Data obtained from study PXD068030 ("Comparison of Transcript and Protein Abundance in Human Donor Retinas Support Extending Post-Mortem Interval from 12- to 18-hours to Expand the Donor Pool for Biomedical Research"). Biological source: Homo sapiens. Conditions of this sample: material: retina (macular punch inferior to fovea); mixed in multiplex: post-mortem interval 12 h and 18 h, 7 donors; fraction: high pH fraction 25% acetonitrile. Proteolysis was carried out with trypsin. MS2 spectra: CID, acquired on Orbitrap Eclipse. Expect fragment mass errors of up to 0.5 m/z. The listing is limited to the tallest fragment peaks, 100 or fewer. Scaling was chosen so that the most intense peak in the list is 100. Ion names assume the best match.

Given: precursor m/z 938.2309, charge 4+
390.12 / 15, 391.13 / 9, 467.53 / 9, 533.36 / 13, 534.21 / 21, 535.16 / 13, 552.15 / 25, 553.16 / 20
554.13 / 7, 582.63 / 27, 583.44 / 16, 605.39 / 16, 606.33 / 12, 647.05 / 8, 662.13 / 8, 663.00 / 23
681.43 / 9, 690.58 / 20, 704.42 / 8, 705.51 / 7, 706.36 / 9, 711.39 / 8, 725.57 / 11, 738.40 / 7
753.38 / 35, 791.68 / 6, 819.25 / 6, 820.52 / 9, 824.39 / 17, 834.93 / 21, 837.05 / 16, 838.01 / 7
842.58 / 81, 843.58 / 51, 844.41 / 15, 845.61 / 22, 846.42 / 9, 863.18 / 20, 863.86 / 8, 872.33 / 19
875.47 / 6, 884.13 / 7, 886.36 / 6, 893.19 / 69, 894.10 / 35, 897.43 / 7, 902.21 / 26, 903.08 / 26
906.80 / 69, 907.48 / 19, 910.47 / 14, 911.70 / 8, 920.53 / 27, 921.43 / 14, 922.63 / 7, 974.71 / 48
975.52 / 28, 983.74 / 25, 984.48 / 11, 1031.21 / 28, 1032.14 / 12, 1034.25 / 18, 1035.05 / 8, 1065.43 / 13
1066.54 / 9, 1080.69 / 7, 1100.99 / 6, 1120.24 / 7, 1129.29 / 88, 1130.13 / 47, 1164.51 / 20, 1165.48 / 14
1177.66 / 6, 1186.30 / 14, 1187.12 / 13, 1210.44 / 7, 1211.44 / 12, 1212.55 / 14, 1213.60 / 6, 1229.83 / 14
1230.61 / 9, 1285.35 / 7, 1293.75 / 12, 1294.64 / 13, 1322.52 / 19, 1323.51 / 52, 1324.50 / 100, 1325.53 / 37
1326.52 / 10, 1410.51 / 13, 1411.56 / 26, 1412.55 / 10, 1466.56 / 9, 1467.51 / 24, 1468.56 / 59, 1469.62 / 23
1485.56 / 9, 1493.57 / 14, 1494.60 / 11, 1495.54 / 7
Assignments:
y12^2	842.58
y14^2	974.71
y15^2	1031.21
y16^2	1080.69
y17^2	1129.29
y17^3	753.38
y18^2	1186.30
y19^2	1229.83
y20^2	1293.75
y23^2	1466.56
b3	605.39
b4	704.42
b7	1065.43
b8	1164.51
b11	1493.57
b14^2	902.21
b15^2	983.74
b16^2	1034.25
b14-18^2 or y13^2	893.19
b7+i	1066.54
b8+i	1165.48
Peptide: [TMTpro]-SNVVDDMVQSNPVLYTPGEEPDHC[Carbamidomethyl]VVIK[TMTpro] (99%)
Mods: a TMTpro tag on the N-terminus, carbamidomethylation on C24 and a TMTpro tag on K28
Bonds covered: 13 of 27
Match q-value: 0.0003
Protein's organism: Homo sapiens
Precursor neutral mass: 3748.894 Da
Stretches of unproven order: S1-V3, D6-M7, P17-K28